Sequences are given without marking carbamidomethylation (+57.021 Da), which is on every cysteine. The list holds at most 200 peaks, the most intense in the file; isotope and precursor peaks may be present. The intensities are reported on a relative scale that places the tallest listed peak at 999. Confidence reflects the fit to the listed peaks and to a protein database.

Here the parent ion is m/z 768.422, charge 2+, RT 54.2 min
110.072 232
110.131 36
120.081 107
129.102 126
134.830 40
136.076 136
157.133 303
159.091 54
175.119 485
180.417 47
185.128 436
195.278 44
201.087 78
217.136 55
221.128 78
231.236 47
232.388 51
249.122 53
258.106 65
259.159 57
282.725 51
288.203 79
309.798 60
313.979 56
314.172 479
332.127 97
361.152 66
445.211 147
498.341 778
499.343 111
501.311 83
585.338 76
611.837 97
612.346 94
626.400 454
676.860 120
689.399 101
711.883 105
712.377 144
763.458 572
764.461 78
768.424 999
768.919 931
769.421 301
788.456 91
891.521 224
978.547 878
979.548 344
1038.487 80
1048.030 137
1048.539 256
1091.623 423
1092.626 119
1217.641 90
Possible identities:
1. IAEMLSQHQPIIR: 99%
Formula: C67H114N20O19S
Theoretical neutral mass: 1534.8290 Da
Measured neutral mass: 1534.829 Da
Order not fixed by the main ion series: P10-I11
Fragment assignments: Imm-H at 110.072 | a2 at 157.133 | y1 at 175.119 | b2 at 185.128 | int. AE at 201.087 | y2 at 288.203 | b3 at 314.172 | int. AEM at 332.127 | b4 at 445.211 | y4 at 498.341 | y4 13C at 499.343 | y10(2+) at 611.837 | y5 at 626.400 | y12(2+) at 711.883 | y6 at 763.458 | y6 13C at 764.461 | prec(2+) at 768.424 | prec(2+) 13C at 768.919 | prec(2+) 13C2 at 769.421 | y7 at 891.521 | y8 at 978.547 | y8 13C at 979.548 | y9 at 1091.623 | y9 13C at 1092.626

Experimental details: Sample origin: Homo sapiens. Acquired with HCD fragmentation.